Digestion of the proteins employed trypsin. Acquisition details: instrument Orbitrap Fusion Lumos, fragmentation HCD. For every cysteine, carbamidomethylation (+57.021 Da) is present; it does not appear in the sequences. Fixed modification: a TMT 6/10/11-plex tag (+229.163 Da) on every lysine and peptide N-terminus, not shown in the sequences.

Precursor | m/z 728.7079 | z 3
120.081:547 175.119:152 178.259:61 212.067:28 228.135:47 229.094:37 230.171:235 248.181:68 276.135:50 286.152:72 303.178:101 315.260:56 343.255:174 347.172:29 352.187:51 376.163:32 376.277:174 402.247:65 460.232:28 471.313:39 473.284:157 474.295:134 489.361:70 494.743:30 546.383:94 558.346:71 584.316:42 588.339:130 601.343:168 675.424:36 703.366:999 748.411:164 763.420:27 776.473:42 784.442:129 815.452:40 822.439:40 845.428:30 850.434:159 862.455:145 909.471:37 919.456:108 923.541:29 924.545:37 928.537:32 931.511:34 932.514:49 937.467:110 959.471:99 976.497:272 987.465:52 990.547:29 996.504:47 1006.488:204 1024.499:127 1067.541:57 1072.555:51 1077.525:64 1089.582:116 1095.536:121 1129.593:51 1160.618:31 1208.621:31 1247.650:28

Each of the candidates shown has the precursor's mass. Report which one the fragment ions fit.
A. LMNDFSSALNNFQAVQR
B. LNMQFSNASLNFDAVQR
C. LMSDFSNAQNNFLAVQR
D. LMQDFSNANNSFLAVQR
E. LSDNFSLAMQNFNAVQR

A
The b and y ions that match come to 20 for A, 6 for B, 10 for C, 6 for D and 7 for E.

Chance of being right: 0.99
Interpreted peaks: 175.119 y(1) | 303.178 y(2) | 402.247 y(3) | 473.284 y(4) | 601.343 y(5) | 748.411 y(6) | 862.455 y(7) | 976.497 y(8) | 1089.582 y(9) | 1160.618 y(10) | 1247.650 y(11) | 343.255 b(1) | 474.295 b(2) | 588.339 b(3) | 703.366 b(4) | 850.434 b(5) | 937.467 b(6) | 1024.499 b(7) | 1095.536 b(8) | 1208.621 b(9) | 286.152 y(2)-NH3 | 584.316 y(5)-NH3 | 845.428 y(7)-NH3 | 959.471 y(8)-NH3 | 1072.555 y(9)-NH3 | 919.456 b(6)-H2O | 1006.488 b(7)-H2O | 1077.525 b(8)-H2O | 315.260 a(1) | 822.439 a(5) | 909.471 a(6) | 996.504 a(7) | 1067.541 a(8) | 228.135 int LN | 229.094 int NN | 276.135 int FQ | 347.172 int FQA | 376.163 int NNF | 120.081 F immonium | 230.171 cleaved tag
Apparently also in the isolation window: LQSPEFQSLFTEGLK, charge 3, m/z 728.08; its peaks: 376.277 y(1) | 471.313 b(2) | 489.361 y(2) | 546.383 y(3) | 558.346 b(3) | 675.424 y(4) | 776.473 y(5) | 784.442 b(5) | 923.541 y(6) | 931.511 b(6)